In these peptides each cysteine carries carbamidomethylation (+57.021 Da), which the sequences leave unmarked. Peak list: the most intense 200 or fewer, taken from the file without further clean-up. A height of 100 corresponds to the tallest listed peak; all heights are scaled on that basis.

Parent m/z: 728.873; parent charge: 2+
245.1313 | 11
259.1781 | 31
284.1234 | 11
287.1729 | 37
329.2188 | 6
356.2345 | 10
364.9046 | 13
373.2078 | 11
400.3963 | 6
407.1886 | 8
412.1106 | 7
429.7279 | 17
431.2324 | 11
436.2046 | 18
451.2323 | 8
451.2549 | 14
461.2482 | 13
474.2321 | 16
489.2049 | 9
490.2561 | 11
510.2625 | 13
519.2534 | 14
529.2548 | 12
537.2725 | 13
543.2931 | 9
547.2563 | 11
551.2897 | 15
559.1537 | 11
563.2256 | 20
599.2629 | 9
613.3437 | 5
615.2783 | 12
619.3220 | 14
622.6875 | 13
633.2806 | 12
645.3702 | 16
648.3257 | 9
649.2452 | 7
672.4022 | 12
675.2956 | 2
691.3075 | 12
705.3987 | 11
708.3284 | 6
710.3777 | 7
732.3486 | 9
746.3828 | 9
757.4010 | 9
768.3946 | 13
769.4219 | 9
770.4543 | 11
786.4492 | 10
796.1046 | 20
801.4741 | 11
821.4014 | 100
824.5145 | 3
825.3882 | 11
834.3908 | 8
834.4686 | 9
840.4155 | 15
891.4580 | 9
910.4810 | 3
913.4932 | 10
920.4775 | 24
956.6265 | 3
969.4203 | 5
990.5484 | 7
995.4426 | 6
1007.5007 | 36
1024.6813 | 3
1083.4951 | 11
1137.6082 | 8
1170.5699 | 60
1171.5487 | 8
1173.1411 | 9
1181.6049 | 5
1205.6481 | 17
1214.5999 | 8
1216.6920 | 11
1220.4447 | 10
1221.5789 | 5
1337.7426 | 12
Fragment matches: 821.40 y7+ | 1170.57 y10+ | 287.17 b2+ | 1007.50 y9+ | 259.18 a2+ | 920.48 y8+ | 519.25 b4-H2O+ | 537.27 b4+ | 691.31 y6-NH3+ | 431.23 internal SVLM | 490.26 y4+ | 708.33 y6+ | 1181.60 b10+
Sequences that fit: {"[+26.0157]-LFYSVLMSDVEK": 0.80}

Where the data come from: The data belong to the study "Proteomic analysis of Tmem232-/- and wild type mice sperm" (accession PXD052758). The biological material was derived from Mus musculus. Sample details: material: sperm from caudal epididymis; time: 8 weeks old; multiplexed genotypes: Tmem232 knockout and wild type. The digestion used trypsin. Data were collected on timsTOF Pro. Fragments with a clear isotope pattern were recalculated as singly charged ions.